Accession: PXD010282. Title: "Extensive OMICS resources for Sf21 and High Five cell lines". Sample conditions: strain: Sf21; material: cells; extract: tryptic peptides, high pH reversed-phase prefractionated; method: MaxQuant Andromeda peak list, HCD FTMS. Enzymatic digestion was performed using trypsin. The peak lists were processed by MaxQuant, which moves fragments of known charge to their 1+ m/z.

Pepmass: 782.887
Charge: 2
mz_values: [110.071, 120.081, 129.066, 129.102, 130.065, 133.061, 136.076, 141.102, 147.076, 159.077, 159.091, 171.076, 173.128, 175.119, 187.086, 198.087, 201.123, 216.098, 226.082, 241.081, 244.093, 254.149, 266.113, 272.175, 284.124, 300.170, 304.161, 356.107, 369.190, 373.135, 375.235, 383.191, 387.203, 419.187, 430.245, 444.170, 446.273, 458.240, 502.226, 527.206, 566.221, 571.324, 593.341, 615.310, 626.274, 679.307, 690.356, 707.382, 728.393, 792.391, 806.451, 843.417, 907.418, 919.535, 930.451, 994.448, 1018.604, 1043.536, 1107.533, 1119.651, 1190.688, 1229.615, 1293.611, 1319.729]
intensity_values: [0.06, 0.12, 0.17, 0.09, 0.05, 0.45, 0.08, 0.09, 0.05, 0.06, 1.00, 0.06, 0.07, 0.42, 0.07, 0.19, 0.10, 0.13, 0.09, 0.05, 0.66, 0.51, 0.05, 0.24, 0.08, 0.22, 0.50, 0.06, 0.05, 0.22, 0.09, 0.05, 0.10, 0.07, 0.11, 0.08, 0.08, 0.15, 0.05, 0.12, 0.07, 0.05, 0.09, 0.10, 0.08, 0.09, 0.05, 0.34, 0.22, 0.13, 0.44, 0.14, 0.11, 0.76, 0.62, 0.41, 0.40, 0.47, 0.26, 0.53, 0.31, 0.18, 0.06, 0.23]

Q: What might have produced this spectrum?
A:
1. ASLWLSDLLM(ox)DER, firm

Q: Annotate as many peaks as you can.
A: immonium W at 159.091; y8-CH4SO at 930.451; b3-H2O at 254.149; y2 at 304.161; y9-CH4SO at 1043.536; y1 at 175.119; y8 at 994.448; y9 at 1107.533; y6-CH4SO at 728.393; y10-CH4SO at 1229.615; b4 at 458.240; y7-CH4SO at 843.417; y6 at 792.391; a4 at 430.245; y7 at 907.418; y5-CH4SO at 615.310; int(SLW) at 387.203; y5 at 679.307; y4 at 566.221; y3 at 419.187; y10 at 1293.611; b2 at 159.077; b5 at 571.324; y4-CH4SO at 502.226; int(SLW-H2O) at 369.190

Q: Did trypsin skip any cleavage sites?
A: No site was missed.

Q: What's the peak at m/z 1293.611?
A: It is y10 at m/z 1293.611: the last 10 residues (WLSDLLMDER), charge 1+.